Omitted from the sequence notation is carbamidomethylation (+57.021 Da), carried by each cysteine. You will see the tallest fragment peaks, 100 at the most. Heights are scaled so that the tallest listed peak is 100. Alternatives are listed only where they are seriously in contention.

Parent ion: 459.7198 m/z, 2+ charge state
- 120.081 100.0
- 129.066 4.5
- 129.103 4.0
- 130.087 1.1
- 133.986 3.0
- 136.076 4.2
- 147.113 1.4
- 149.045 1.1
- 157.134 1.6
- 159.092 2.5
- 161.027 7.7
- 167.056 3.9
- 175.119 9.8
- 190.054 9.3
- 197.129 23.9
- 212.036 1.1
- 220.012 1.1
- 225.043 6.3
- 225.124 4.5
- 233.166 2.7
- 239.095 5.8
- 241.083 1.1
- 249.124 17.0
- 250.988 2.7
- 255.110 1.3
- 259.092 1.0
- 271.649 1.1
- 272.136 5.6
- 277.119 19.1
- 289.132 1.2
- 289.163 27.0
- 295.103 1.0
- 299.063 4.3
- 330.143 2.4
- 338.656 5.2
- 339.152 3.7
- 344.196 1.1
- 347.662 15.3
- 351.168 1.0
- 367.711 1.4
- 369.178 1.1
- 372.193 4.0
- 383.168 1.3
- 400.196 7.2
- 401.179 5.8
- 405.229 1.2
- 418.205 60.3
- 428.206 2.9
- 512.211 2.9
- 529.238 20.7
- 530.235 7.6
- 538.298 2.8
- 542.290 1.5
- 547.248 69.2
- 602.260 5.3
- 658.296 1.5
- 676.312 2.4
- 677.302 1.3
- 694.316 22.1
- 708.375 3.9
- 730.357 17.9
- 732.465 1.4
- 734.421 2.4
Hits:
#1 (-17.03)-QIFEENR: 99%
PTMs: cyclisation to pyroglutamate on the N-terminus
Formula: C40H59N11O14
Calculated monoisotopic mass: 917.4243 Da
Precursor mass error: +0.8 ppm
Matched intensity: 76%
Bonds covered: 5 of 6
Organism: Homo sapiens
Measured neutral mass: 917.425 Da
Stretches of unproven order: Q1-I2
Interpreted peaks: 120.081 immonium F, 547.248 y4, 418.205 y3, 289.163 y2, 197.129 a2, 694.316 y5, 529.238 y4-H2O, 277.119 internal FE, 249.124 internal FE-CO, 347.662 y5(2+), 175.119 y1, 400.196 y3-H2O, 401.179 y3-NH3, 272.136 y2-NH3, 338.656 y5-H2O(2+), 225.124 b2, 372.193 b3, 339.152 y5-NH3(2+), 676.312 y5-H2O, 344.196 a3, 241.083 internal EE-H2O, 259.092 internal EE

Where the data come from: The sample derives from Homo sapiens. The proteins underwent trypsin digestion. The method of fragmentation was HCD.